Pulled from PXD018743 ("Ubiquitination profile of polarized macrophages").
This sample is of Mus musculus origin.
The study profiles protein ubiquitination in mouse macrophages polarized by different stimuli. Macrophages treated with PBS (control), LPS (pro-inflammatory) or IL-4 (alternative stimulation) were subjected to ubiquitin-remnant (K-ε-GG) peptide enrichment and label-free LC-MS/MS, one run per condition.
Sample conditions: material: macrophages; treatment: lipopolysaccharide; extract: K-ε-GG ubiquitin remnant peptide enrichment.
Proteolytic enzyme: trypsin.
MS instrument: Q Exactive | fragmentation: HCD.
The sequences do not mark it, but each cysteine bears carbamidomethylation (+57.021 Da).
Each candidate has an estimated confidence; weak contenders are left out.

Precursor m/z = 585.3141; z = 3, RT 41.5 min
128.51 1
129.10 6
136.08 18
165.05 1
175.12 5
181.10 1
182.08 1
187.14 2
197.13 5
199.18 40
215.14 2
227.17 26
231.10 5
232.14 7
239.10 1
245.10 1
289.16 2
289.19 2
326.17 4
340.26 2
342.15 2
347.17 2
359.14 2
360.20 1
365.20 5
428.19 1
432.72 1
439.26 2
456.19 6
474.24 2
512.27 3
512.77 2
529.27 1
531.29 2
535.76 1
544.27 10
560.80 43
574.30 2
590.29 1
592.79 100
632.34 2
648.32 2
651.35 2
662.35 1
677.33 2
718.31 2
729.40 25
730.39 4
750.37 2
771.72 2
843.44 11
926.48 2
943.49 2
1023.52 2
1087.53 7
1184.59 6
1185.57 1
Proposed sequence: ILLTEPPM(+15.99)NPTK(+114.04)NR
Confidence in the match: near certain
Elemental formula: C75H128N22O24S
Theoretical neutral mass: 1752.9193 Da
Precursor error: +0.7 ppm
Explained intensity: 79%
Bonds covered: 10 of 13
Order taken from the database: T4-E5, P7-M8
Peaks accounted for: 175.12: y1+ | 187.14: int LT-CO | 197.13: int LT-H2O | 199.18: a2+ | 215.14: int LT | 227.17: b2+ | 231.10: int TE | 245.10: int PM(+15.99) | 289.16: y2+ | 340.26: b3+ | 342.15: int PPM(+15.99) | 359.14: int PM(+15.99)N | 365.20: y5++ | 456.19: int PPM(+15.99)N | 531.29: y3+ | 535.76: y8-NH3++ | 544.27: y8++ | 560.80: y9-CH4SO++ | 592.79: y9++ | 632.34: y4+ | 648.32: y10-H2O++ | 729.40: y5+ | 843.44: y6+ | 1087.53: y8+ | 1184.59: y9+